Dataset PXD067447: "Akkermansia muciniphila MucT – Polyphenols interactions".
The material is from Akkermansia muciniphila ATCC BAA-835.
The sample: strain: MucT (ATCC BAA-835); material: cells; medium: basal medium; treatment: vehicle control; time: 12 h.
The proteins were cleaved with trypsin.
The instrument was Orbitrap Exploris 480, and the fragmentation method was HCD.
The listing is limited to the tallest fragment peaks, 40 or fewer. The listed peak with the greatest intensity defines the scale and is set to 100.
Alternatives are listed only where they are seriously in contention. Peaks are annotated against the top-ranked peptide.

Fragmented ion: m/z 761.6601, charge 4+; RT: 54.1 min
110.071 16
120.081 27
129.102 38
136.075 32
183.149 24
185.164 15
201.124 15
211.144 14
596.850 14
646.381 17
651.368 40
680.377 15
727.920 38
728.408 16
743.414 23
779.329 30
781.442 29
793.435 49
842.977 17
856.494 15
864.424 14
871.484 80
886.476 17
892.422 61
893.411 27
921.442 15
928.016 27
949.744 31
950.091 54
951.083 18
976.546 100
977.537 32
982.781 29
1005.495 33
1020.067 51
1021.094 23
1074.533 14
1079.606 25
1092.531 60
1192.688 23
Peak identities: 781.442: y8+, 1079.606: y11+, 1192.688: y12+, 596.850: y12++, 646.381: y13++, 727.920: y14++, 793.435: y15++, 842.977: y16++, 871.484: y17++, 928.016: y18++, 976.546: y19++, 651.368: y19+++, 1020.067: y20++, 680.377: y20+++, 779.329: b7+, 892.422: b8+, 1005.495: b9+, 1092.531: b10+, 1074.533: b10-H2O+, 864.424: a8+, 183.149: PL-CO internal, 201.124: LS internal, 211.144: PL internal, 110.071: imm H, 136.075: imm Y
Top hit: GERDGYTLLSPLGVMYVLNALGGKHGIGR
Estimated confidence: probable
Mods: none
Theoretical neutral mass: 3042.6073 Da
Share of listed intensity explained: 69%
Protein: Argininosuccinate synthase (argG, B2UP27)
Residues: 254-282
Organism: Akkermansia muciniphila